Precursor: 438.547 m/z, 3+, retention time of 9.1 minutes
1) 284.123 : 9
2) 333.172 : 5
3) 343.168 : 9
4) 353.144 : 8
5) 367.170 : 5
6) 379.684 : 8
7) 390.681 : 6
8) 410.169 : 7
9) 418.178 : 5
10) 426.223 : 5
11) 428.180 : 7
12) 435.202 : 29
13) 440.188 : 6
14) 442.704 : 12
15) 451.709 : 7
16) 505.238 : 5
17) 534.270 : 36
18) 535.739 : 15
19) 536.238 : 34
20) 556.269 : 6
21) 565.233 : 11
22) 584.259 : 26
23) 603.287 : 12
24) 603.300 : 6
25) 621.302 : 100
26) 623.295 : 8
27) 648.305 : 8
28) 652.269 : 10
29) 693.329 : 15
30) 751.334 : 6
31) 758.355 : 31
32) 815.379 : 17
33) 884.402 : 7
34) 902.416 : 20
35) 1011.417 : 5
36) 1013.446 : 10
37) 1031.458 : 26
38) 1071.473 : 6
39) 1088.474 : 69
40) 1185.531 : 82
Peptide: KPGESGHSVMER - confident
PTMs: none | Bond coverage: 9 of 11 | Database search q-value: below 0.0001 | Protein: diguanylate cyclase (dgcB, A0A0H3CAN8) | Taxon: Caulobacter vibrioides | Neutral mass: 1312.619 Da
Ion assignments: y5 621.302 | y11 1185.531 | y10 1088.474 | y4 534.270 | y6 758.355 | y3 435.202 | y9 1031.458 | y11-H2O++ 584.259 | y8 902.416 | y7 815.379 | b7 693.329 | y10-H2O++ 535.739 | y5-H2O 603.287 | y8-H2O++ 442.704 | PGESGH internal 565.233 | y9-H2O 1013.446 | PGE internal 284.123 | y6++ 379.684 | y8-H2O 884.402 | y8++ 451.709 | b8++ 390.681 | b6 556.269 | y3-NH3 418.178

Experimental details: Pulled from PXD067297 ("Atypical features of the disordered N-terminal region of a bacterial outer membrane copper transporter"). The sample analysed here came from Caulobacter vibrioides NA1000. Experimental condition: strain: NA1000; medium: PYE. The digesting enzyme was trypsin. Mass spectrometer used: timsTOF Pro.